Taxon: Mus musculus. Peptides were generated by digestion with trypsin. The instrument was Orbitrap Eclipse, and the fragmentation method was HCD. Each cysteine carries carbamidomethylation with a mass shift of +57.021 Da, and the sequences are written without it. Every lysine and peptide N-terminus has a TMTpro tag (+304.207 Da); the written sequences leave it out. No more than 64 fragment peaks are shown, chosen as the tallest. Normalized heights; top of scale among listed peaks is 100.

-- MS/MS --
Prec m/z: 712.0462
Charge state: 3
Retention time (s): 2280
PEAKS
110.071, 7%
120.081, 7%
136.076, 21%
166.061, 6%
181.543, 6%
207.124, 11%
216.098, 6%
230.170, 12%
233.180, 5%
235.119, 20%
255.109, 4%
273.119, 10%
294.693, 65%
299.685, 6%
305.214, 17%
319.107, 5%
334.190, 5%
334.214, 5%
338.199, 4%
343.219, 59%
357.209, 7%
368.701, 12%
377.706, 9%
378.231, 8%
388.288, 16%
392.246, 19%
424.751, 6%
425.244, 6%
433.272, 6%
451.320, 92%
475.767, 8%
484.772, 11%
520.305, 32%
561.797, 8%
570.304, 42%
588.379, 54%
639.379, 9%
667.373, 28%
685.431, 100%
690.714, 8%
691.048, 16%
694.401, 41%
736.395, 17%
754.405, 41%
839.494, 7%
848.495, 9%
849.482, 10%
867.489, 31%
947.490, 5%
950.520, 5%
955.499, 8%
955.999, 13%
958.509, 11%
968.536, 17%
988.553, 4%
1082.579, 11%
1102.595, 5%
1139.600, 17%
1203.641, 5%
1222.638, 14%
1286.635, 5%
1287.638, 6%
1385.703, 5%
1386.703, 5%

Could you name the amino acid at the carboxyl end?
Lysine, K.

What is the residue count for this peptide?
Residue count: 13.

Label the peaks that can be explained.
y1+ +K 451.32, y2+ +H 588.38, y2++ 294.69, y3+ +P 685.43, y3++ 343.22, y4+ +Y 848.50, y4++ 424.75, b1+ +S 392.25, b2+ +Q 520.31, b3+ +F 667.37, b4+ +S 754.41, b5+ +L 867.49, b6+ +T 968.54, b7+ +N 1082.58, b8+ +G 1139.60, b9+ +M[+15.9949] 1286.64, y6-CH4SO+ 988.55, y7-CH4SO+ 1102.60, y8-CH4SO+ 1203.64, b4-H2O+ 736.40, b5-H2O+ 849.48, b6-H2O+ 950.52, b9-CH4SO+ 1222.64, b10-CH4SO+ 1385.70, a3+ 639.38, a5+ 839.49, parent-CH4SO+++ 690.71, PH-CO internal 207.12, TN internal 216.10, PH internal 235.12, TNG-H2O internal 255.11, TNG internal 273.12, NGM[+15.9949] internal 319.11, imm H 110.07, imm F 120.08, imm Y 136.08, whole tag 305.21, parent-CH4SO+++ iso1 691.05, b9+ iso1 1287.64, b10-CH4SO+ iso1 1386.70

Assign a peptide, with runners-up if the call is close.
SQFSLTNGM[+15.9949]YPHK
Probability correct: 99%
Alternative assignments: none

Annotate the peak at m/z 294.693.
m/z 294.693 = y2++; the last 2 residues (HK), charge 2+.